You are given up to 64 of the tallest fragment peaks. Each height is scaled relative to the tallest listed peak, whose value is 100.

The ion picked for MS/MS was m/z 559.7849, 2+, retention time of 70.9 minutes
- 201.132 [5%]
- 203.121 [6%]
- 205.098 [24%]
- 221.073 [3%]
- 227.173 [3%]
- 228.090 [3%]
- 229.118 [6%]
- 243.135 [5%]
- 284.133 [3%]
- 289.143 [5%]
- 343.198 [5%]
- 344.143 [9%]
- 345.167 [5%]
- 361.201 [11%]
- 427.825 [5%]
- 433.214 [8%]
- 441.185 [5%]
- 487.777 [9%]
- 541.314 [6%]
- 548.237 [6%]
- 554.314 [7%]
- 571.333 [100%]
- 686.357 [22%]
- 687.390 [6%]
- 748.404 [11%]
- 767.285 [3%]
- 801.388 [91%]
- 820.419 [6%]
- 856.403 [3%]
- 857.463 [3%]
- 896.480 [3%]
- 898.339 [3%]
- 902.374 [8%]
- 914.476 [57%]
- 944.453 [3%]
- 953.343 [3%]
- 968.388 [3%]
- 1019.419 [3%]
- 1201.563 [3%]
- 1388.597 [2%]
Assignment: GFLDDPIWR (firm, 99%)
PTMs: none
Elemental formula: C53H75N13O14
Monoisotopic mass: 1117.5556 Da
Mass error: -0.4 ppm
Share of listed intensity explained: 72%
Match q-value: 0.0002
Identified fragments:
205.098 → b2
229.118 → internal-LD
361.201 → y2
433.214 → b4
548.237 → b5
554.314 → y4-17
571.333 → y4
686.357 → y5
801.388 → y6
896.480 → y7-18
914.476 → y7
944.453 → b8

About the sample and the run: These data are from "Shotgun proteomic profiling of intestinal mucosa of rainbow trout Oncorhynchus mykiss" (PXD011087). In terms of species, the sample is from Oncorhynchus mykiss. Conditions of this sample: material: posterior intestinal mucosa; treatment: Yersinia ruckeri biotype 2 (A7959-11) bath exposure; time: 3 days post exposure; extract: FASP tryptic digest. The proteins underwent trypsin digestion. What were the spectra measured on? TripleTOF 5600.